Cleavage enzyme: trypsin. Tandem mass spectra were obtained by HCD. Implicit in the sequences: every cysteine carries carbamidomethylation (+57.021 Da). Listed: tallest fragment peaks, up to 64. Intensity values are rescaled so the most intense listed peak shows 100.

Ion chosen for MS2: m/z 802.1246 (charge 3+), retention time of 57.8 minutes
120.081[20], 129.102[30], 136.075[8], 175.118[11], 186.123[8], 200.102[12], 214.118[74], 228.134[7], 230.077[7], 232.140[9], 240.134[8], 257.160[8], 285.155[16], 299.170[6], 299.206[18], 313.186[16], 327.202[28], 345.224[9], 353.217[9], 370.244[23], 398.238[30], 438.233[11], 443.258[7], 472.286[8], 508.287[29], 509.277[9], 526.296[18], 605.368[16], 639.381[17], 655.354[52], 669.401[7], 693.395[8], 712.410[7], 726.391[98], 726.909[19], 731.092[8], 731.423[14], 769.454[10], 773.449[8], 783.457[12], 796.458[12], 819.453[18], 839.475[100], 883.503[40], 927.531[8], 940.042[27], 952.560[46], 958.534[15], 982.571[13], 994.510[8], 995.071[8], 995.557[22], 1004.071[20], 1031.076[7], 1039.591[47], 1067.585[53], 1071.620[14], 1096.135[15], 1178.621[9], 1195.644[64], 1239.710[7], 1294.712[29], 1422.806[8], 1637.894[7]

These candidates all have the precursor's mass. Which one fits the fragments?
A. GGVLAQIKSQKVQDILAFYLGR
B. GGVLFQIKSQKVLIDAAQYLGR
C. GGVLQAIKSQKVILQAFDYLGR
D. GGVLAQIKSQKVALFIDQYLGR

A, which is GGVLAQIKSQKVQDILAFYLGR. Per candidate, the matched b and y ions number 29 for A, 8 for B, 19 for C and 21 for D.

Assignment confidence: near certain
Peak assignments:
y1	175.118
y2	232.140
y3	345.224
y4	508.287
y5	655.354
y6	726.391
y7	839.475
y8	952.560
y9	1067.585
y10	1195.644
y11	1294.712
y12	1422.806
y14	1637.894
y14^2	819.453
y15^2	883.503
y16^2	940.042
y17^2	1004.071
y18^2	1039.591
y19^2	1096.135
y19^3	731.092
b3	214.118
b4	327.202
b5	398.238
b6	526.296
b7	639.381
b10	982.571
b12^2	605.368
b13^2	669.401
b14^2	726.909
b15^2	783.457
y10-NH3	1178.621
y17-H2O^2	995.071
y17-NH3^2	995.557
y18-NH3^2	1031.076
a3	186.123
a4	299.206
a5	370.244
parent-NH3^3	796.458
int(AQ)	200.102
int(VQ)	228.134
int(QK)	257.160
int(LAQ)	313.186
int(SQKV)	443.258
int(KSQK)	472.286
F immonium	120.081
Y immonium	136.075
y19^3 M+1	731.423